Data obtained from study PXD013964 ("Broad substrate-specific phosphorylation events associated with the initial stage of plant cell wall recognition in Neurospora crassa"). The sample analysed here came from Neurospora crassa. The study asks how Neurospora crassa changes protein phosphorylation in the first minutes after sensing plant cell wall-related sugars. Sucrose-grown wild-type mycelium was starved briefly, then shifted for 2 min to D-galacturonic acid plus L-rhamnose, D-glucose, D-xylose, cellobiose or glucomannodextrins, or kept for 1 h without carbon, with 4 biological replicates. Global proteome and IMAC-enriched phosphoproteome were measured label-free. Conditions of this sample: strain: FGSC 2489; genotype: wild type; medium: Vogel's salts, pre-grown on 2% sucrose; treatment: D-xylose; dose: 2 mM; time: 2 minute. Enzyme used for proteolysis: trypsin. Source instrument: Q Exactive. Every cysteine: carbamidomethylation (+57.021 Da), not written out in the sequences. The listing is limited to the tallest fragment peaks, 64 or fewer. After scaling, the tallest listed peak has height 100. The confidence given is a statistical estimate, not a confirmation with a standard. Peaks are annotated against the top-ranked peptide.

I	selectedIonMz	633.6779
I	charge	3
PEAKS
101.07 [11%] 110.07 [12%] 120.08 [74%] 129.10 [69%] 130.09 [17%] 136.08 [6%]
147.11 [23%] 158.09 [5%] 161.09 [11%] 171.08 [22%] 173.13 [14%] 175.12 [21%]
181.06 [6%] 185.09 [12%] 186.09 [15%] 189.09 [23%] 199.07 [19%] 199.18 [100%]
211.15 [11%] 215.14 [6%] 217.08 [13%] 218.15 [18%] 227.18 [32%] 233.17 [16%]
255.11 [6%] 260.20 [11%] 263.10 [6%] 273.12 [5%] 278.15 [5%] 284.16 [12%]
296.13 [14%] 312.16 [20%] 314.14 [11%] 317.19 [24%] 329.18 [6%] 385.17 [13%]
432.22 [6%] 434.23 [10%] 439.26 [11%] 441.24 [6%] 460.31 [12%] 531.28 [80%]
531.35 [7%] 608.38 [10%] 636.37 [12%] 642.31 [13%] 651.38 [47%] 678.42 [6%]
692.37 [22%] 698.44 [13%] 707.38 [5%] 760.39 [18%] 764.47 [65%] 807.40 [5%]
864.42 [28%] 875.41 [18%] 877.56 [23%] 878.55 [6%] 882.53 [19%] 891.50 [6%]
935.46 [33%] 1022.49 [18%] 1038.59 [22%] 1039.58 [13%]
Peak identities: 147.11 = y1 +K, 218.15 = y2 +A, 434.23 = y4 +SE, 531.28 = y5 +P, 760.39 = y7 +TQ, 875.41 = y8 +D, 1022.49 = y9 +F, 441.24 = b5, 651.38 = b7 +PL, 764.47 = b8 +L, 877.56 = b9 +L, 129.10 = y1-H2O, 130.09 = y1-NH3, 329.18 = y3-H2O, 642.31 = y6-NH3, 317.19 = b7-H2O(2+), 296.13 = internal PSE-H2O, 314.14 = internal PSE, 385.17 = internal PSEA, 101.07 = immonium Q, 120.08 = immonium F
Call: KPTGGPLLLFDTQPSEAK, probability 99%
Modified residues: none; Elemental formula: C86H139N21O27; Calculated monoisotopic mass: 1898.0149 Da; Mass error: -1.6 ppm; Cleavages seen: 10 of 17; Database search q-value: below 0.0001; From protein: 26S proteasome regulatory subunit RPN2 (rpn-2, Q7S0G3); Protein's organism: Neurospora crassa; Observed mass: 1898.012 Da; Order not shown by the fragments: K1-G5, P6-L7, T12-Q13, S15-E16